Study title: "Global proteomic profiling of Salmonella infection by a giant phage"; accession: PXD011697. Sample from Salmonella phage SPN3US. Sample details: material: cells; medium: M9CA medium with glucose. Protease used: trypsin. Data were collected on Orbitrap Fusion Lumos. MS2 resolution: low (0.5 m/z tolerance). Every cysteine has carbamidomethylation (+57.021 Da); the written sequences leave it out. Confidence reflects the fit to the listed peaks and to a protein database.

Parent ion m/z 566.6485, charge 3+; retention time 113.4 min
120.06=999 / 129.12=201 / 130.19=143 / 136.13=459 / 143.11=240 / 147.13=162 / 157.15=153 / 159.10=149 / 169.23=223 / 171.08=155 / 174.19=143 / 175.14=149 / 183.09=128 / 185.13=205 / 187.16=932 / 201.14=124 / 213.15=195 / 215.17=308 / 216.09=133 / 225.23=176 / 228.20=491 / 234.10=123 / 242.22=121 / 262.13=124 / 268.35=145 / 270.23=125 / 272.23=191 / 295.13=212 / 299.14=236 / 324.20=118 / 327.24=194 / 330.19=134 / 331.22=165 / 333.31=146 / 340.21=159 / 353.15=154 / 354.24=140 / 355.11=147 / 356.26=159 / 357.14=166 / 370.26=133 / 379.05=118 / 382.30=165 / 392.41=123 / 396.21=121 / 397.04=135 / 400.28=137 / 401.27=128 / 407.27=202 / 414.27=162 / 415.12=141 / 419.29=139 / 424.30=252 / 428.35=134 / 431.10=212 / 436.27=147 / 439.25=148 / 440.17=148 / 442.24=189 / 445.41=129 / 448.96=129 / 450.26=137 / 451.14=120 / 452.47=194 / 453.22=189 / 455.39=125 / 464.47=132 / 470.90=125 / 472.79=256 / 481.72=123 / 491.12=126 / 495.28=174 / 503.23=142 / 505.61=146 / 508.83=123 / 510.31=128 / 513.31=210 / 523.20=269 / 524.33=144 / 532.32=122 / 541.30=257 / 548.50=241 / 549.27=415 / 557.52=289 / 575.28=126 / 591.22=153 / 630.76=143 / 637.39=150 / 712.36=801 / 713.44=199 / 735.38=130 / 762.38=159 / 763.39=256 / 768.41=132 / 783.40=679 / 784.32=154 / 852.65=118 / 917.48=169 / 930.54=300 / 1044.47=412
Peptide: TLGIGVINFAYW[+31.9898]LAK, probability 90%
Modified residues: dioxidation on W12
Calculated mass: 1696.9188 Da
Precursor mass error: +2.8 ppm
Backbone bonds with an ion: 11 of 14
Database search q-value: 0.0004
Observed mass: 1696.924 Da
Stretches of unproven order: T1-L2, I4-G5, L13-A14
Peak assignments: 120.06 = F immonium, 129.12 = y1-H2O, 136.13 = Y immonium, 147.13 = y1, 187.16 = a2, 201.14 = y2-NH3, 215.17 = b2, 272.23 = b3, 331.22 = y3, 424.30 = b5-H2O, 442.24 = b5, 541.30 = b6, 549.27 = y4, 575.28 = b11++, 712.36 = y5, 713.44 = y5 13C, 768.41 = b8, 783.40 = y6, 784.32 = y6 13C, 930.54 = y7, 1044.47 = y8